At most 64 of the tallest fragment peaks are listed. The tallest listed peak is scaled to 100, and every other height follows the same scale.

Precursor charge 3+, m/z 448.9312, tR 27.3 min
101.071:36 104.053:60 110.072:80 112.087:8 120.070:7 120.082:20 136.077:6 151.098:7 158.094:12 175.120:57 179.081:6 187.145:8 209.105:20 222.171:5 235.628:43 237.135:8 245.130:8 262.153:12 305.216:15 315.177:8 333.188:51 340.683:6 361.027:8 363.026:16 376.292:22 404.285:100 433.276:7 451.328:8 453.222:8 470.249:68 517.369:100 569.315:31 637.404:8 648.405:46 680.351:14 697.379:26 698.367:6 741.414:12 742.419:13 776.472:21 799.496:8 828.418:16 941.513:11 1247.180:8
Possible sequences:
- [TMTpro]-VLMQVHASR	very high
Molecular formula: C52[13C]7H102N16[15N]2O15S; Theoretical neutral mass: 1343.7668 Da; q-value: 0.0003; Neutral mass: 1343.772 Da; Order taken from the database: none
Interpreted peaks:
immonium Q	101.071
immonium M	104.053
immonium H	110.072
immonium R-17	112.087
y1-17	158.094
y1	175.120
internal-HA	209.105
y4^2	235.628
internal-VH	237.135
y2	262.153
intact tag	305.216
y3-18	315.177
y3	333.188
y6-17^2	340.683
a1	376.292
b1	404.285
y4-17	453.222
y4	470.249
b2	517.369
y5	569.315
b3	648.405
y6-17	680.351
y6	697.379
b4	776.472
y7	828.418
y8	941.513

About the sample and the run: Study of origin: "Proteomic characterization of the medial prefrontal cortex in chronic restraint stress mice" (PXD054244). Biological source: Mus musculus. Recorded for this sample: material: medial prefrontal cortex. Protease for the digest: trypsin. The instrument in this experiment was Orbitrap Fusion Lumos.